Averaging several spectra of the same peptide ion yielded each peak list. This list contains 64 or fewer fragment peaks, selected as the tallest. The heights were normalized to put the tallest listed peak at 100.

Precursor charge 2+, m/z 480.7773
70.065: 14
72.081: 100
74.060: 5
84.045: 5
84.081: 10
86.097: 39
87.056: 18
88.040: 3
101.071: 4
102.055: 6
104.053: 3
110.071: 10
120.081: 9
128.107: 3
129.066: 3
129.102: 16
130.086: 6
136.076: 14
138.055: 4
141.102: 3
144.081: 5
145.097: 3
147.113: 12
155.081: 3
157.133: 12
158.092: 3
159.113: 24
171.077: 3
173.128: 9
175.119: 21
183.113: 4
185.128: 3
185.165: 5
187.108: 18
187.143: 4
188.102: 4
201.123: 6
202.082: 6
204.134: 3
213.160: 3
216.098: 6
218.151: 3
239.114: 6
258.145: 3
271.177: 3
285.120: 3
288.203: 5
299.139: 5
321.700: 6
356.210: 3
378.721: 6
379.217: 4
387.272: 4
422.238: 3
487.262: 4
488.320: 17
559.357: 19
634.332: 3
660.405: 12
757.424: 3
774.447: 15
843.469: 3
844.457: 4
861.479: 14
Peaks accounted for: 175.12 is y1+, 288.20 is y2+, 387.27 is y3+, 488.32 is y4+, 559.36 is y5+, 660.41 is y6+, 774.45 is y7+, 861.48 is y8+, 187.11 is b2+, 158.09 is y1-NH3+, 271.18 is y2-NH3+, 321.70 is y6-H2O++, 757.42 is y7-NH3+, 378.72 is y7-H2O++, 379.22 is y7-NH3++, 843.47 is y8-H2O+, 844.46 is y8-NH3+, 422.24 is y8-H2O++, 159.11 is a2+, 173.13 is internal TV-CO, 183.11 is internal TV-H2O, 185.17 is internal VL-CO, 188.10 is internal NT-CO, 201.12 is internal TV, 202.08 is internal SN, 213.16 is internal VL, 216.10 is internal NT, 72.08 is Imm-V, 74.06 is Imm-T, 86.10 is Imm-L/I, 87.06 is Imm-N
Candidates, best first:
* VSNTATVLR (secure)
Mods: none | Chemical formula: C40H73N13O14 | Bonds covered: 8 of 8 | Residues the ladder does not order: none

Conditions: The sample is from Escherichia coli. The fragments were produced by HCD.